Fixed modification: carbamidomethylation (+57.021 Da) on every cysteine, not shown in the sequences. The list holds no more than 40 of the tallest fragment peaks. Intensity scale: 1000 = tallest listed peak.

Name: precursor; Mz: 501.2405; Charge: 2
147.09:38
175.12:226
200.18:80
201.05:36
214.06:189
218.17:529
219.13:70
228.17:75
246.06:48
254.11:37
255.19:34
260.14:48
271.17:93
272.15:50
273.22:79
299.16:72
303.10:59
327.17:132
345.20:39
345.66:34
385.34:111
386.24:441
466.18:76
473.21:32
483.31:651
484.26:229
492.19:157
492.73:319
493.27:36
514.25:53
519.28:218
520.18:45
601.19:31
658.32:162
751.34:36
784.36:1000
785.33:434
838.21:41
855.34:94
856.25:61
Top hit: RPNDWDAK (prob. 95%)
Elemental formula: C43H64N14O14
Calculated mass: 1000.4726 Da
Mass error: -6.2 ppm
Matched intensity: 62%
Backbone bonds with an ion: 4 of 7
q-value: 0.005
Protein: Opine dehydrogenase domain-containing protein (AB1Y20_015147, A0AB34K0I1)
Location: 32-39
Species: Prymnesium parvum
Residues whose order the peaks leave open: R1-P2, N3-D4, W5-D6
Fragment matches:
147.09:38 = y1
175.12:226 = n/a
200.18:80 = y2-H2O
201.05:36 = n/a
214.06:189 = n/a
218.17:529 = y2
219.13:70 = n/a
228.17:75 = n/a
246.06:48 = n/a
254.11:37 = b2
255.19:34 = n/a
260.14:48 = y4²⁺
271.17:93 = n/a
272.15:50 = n/a
273.22:79 = n/a
299.16:72 = n/a
303.10:59 = n/a
327.17:132 = n/a
345.20:39 = n/a
345.66:34 = n/a
385.34:111 = n/a
386.24:441 = n/a
466.18:76 = b4-NH3
473.21:32 = n/a
483.31:651 = b4
484.26:229 = b4 M+1
492.19:157 = n/a
492.73:319 = precursor-H2O²⁺
493.27:36 = n/a
514.25:53 = n/a
519.28:218 = y4
520.18:45 = y4 M+1
601.19:31 = n/a
658.32:162 = n/a
751.34:36 = n/a
784.36:1000 = b6
785.33:434 = b6 M+1
838.21:41 = n/a
855.34:94 = b7
856.25:61 = b7 M+1

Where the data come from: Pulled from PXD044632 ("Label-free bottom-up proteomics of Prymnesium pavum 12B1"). The biological source of the sample is Prymnesium parvum. Sample conditions: strain: 12B1; material: lyophilized cell pellet; extract: tryptic peptides (urea/SDS lysate). Protease for the digest: trypsin. For these measurements the instrument was Orbitrap Fusion and fragmentation was done by CID. Fragment m/z values are accurate only to about 0.5.